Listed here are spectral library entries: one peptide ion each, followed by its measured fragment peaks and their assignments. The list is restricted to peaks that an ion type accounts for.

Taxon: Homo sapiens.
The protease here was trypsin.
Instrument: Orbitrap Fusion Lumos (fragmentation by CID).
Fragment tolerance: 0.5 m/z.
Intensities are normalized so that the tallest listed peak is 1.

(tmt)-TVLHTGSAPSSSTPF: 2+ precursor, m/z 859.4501
263.12;0.068 y2
590.90;0.057 b10²⁺
625.37;0.088 y6
634.46;0.141 b11²⁺
678.09;0.226 b12²⁺
680.53;0.104 b4
719.43;1.000 b13-H2O²⁺
722.38;0.244 y7
728.45;0.466 b13²⁺
781.64;0.061 b5
838.49;0.129 b6
850.51;0.152 precursor-H2O²⁺
907.69;0.055 b7-H2O
925.65;0.074 b7
978.65;0.135 b8-H2O
996.69;0.478 b8
1354.80;0.059 b12
1437.87;0.104 b13-H2O
1455.86;0.231 b13
ID confidence: 99%

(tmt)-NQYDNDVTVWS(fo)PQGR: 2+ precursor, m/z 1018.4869
344.28;0.070 b1
444.32;0.068 a2
457.31;0.097 y4
472.30;0.127 b2
554.29;0.050 y5-H2O
572.34;0.124 y5
607.49;0.061 a3
635.41;0.115 b3
733.40;0.045 b4-NH3
741.49;0.055 y6-NH3
750.44;0.873 b4
758.45;0.339 y6
857.53;0.135 y7
864.53;0.081 b5
958.58;0.197 y8
962.49;0.081 b6-NH3
979.55;1.000 b6
1009.90;0.217 precursor-H2O²⁺
1057.68;0.806 y9
1058.59;0.060 y9 isotope
1078.58;0.182 b7
1161.62;0.094 b8-H2O
1172.55;0.080 y10
1179.72;0.223 b8
1260.65;0.162 b9-H2O
1261.58;0.062 b9-H2O isotope
1269.66;0.063 y11-NH3
1278.71;0.329 b9
1286.73;0.942 y11
1287.60;0.081 y11 isotope
1401.79;0.174 y12
1464.77;0.217 b10
1564.82;0.200 y13
1579.70;0.041 b11
1675.77;0.052 y14-NH3
1692.85;0.075 y14
1861.96;0.050 b14
ID confidence: 90%

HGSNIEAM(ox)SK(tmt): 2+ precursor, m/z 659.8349
195.13;0.064 b2
376.32;0.122 y1
396.26;0.064 b4
463.38;0.202 y2
481.27;0.059 a5
509.32;0.272 b5
510.27;0.033 b5 isotope
591.44;0.096 y9²⁺
610.32;0.224 y3
621.29;0.056 b6-NH3
638.34;0.235 b6
651.00;1.000 precursor-H2O²⁺
681.46;0.320 y4
709.40;0.103 b7
810.48;0.437 y5
856.40;0.057 b8
923.49;0.102 y6
1037.63;0.096 y7
1124.65;0.260 y8
1181.74;0.098 y9
ID confidence: 99%

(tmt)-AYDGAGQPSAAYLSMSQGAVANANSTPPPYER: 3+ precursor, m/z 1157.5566
661.39;0.038 y5
707.51;0.024 b5
758.48;1.000 y6
759.45;0.359 y6 isotope
859.51;0.071 y7
860.48;0.026 y7 isotope
892.49;0.295 b7
893.49;0.102 b7 isotope
993.32;0.100 b18²⁺
1060.65;0.059 y9
1076.67;0.032 b9
1130.61;0.026 b10-NH3
1131.57;0.049 y10
1206.54;0.289 b23²⁺
1218.70;0.058 b11
1228.69;0.028 y11-NH3
1245.67;0.070 y11
1246.58;0.046 y11 isotope
1263.52;0.145 b24²⁺
1290.42;0.023 y25²⁺
1299.72;0.026 y12-NH3
1307.03;0.163 b25²⁺
1316.78;0.127 y12
1317.83;0.077 y12 isotope
1357.61;0.104 b26²⁺
1381.85;0.069 b12
1415.76;0.035 y13
1416.78;0.025 y13 isotope
1494.85;0.139 b13
1495.77;0.058 b13 isotope
1543.83;0.023 y15
1581.90;0.043 b14
1582.78;0.037 b14 isotope
1712.84;0.081 b15
1713.77;0.049 b15 isotope
1927.95;0.038 b17
1928.96;0.033 b17 isotope
ID confidence: 99%